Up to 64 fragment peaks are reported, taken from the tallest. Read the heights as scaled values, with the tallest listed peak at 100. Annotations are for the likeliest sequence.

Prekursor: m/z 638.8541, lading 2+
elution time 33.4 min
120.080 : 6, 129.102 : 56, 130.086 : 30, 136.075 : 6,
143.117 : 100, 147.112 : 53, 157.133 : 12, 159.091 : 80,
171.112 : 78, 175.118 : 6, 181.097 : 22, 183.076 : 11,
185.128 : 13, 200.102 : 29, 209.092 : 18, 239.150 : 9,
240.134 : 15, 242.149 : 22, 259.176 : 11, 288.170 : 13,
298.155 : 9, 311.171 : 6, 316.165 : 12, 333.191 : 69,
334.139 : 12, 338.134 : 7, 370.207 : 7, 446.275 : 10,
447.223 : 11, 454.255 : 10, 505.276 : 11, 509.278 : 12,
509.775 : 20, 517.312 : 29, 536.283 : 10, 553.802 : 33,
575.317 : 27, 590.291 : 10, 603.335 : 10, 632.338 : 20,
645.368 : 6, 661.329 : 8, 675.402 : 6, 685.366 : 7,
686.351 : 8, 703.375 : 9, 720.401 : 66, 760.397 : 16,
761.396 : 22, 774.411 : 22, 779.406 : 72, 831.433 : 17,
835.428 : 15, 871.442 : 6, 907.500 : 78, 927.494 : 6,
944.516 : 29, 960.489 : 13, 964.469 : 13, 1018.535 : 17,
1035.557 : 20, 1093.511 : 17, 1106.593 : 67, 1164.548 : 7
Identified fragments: a2 143.117; imm. W 159.091; b2 171.112; y7 907.500; y6 779.406; y2 333.191; y9 1106.593; y1-H2O 129.102; y1 147.112; y9++ 553.802; y1-NH3 130.086; int AQ 200.102; b9 944.516; y4 517.312; b3 242.149; y6-H2O 761.396; y8 1035.557; y5 632.338; y8-NH3++ 509.775; b8 831.433; y8-NH3 1018.535; b7 760.397; y8-H2O++ 509.278; int FDA 334.139; y2-NH3 316.165; int FDAL 447.223; y10++ 603.335; y3 446.275; y7++ 454.255; b4 370.207; imm. F 120.080; b6 645.368; b9-NH3 927.494
Suggested sequence: AVAQKFDALWK
ID confidence: 99%
Theoretical neutral mass: 1275.6976 Da
Precursor error: -3.1 ppm
Intensity explained: 72%
Bonds covered: 10 of 10
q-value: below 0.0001
Taxon: Flavobacterium johnsoniae
Precursor neutral mass: 1275.694 Da
Probable co-eluting peptide: LAEEDPTFTVR (2+, m/z 639.32): y1 175.118; b2 185.128; y6 720.401; y7 835.428; y8 964.469; y9 1093.511; y10 1164.548

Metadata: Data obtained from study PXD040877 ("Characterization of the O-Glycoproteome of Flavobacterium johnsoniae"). The sample was obtained from Flavobacterium johnsoniae UW101. Recorded for this sample: strain: UW101; extract: SDS-PAGE gel bands, trypsin digest. Protein digestion was performed with trypsin. Mass spectrometer: Orbitrap Fusion Lumos.